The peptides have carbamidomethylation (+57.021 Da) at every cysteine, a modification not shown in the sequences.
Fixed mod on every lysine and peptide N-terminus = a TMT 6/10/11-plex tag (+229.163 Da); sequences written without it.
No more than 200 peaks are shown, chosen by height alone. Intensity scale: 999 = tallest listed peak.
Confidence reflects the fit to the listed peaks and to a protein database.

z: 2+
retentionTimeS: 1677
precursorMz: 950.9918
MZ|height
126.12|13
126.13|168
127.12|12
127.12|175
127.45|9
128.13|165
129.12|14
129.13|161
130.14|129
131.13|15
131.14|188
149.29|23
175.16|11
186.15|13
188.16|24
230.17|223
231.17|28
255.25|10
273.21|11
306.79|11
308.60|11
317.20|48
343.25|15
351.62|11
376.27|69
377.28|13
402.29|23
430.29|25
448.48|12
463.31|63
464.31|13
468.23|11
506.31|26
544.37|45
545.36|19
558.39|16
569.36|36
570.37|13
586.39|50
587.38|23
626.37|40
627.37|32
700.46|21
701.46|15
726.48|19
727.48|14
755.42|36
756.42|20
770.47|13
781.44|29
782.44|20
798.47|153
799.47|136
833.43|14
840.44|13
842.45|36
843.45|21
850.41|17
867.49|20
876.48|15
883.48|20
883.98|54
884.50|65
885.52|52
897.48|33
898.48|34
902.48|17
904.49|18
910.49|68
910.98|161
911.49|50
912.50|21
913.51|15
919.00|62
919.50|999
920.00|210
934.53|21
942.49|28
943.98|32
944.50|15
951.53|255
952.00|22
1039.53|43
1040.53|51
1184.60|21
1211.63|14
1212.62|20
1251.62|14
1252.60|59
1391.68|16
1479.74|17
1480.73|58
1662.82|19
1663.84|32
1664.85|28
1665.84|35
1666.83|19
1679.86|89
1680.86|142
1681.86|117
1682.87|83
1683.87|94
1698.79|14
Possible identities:
1. SIRPDNM(ox)SEYSK (firm)
Mods: oxidation on M7
Molecular formula: C75[13C]8H135N19[15N]2O27S
Monoisotopic mass: 1899.9766 Da
Error: -4.0 ppm
Explained intensity: 39%
Cleavages seen: 8 of 11
Residues whose order the peaks leave open: P4-D5, N6-S8
Fragment annotation: 230.17 cleaved tag, 131.14 reporter ion, 127.12 reporter ion, 126.13 reporter ion, 128.13 reporter ion, 129.13 reporter ion, 798.47 b5, 799.47 b5 13C, 130.14 reporter ion, 376.27 y1, 463.31 y2, 919.00 p-CH4SO²⁺, 1040.53 y7-CH4SO 13C, 586.39 b3, 317.20 b1, 1039.53 y7-CH4SO, 626.37 y3, 569.36 b3-NH3, 755.42 y4, 627.37 y3 13C, 781.44 b5-NH3, 231.17 cleaved tag 13C, 430.29 b2, 402.29 a2, 756.42 y4 13C, 1212.62 b9-CH4SO 13C, 558.39 a3, 1211.63 b9-CH4SO, 770.47 a5, 464.31 y2 13C, 377.28 y1 13C, 126.12 reporter ion, 570.37 b3-NH3 13C

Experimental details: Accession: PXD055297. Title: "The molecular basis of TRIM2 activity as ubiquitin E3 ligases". The study covers Homo sapiens and Mus musculus. The sample: method: TMT isobaric labelling, high pH reversed-phase fractionation, nanoLC-MS/MS DDA; fraction: fraction 11. Protease used: trypsin. Fragmentation | HCD.